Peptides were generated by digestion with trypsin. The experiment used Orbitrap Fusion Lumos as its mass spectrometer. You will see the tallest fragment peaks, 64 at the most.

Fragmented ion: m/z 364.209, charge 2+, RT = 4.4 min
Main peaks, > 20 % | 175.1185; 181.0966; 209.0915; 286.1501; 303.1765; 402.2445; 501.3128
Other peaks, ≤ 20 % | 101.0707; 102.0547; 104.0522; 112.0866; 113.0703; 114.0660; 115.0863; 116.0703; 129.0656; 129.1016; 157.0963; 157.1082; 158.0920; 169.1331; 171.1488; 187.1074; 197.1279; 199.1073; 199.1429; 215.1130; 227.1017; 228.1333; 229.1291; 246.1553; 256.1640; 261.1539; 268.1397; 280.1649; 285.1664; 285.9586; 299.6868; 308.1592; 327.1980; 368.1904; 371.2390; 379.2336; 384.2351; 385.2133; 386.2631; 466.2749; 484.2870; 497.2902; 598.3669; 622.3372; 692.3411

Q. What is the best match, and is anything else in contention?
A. EPVVGAR, 0.99

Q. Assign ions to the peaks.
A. [(303.1765, "y3"), (402.2445, "y4"), (501.3128, "y5"), (175.1185, "y1"), (209.0915, "b2-18"), (286.1501, "y3-17"), (171.1488, "int. VV-28"), (158.0920, "y1-17"), (169.1331, "int. PV-28"), (229.1291, "y2-17"), (246.1553, "y2"), (199.1073, "a2"), (197.1279, "int. PV"), (199.1429, "int. VV"), (256.1640, "int. VVG"), (484.2870, "y5-17"), (598.3669, "y6"), (129.0656, "int. GA"), (112.0866, "immonium R-17"), (101.0707, "int. GA-28"), (102.0547, "a1"), (299.6868, "y6^2"), (228.1333, "int. VGA"), (157.0963, "int. VG"), (227.1017, "b2"), (157.1082, "y1-18"), (384.2351, "y4-18"), (129.1016, "int. VG-28"), (308.1592, "b3-18"), (285.1664, "y3-18")]

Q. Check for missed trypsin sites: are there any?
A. Zero.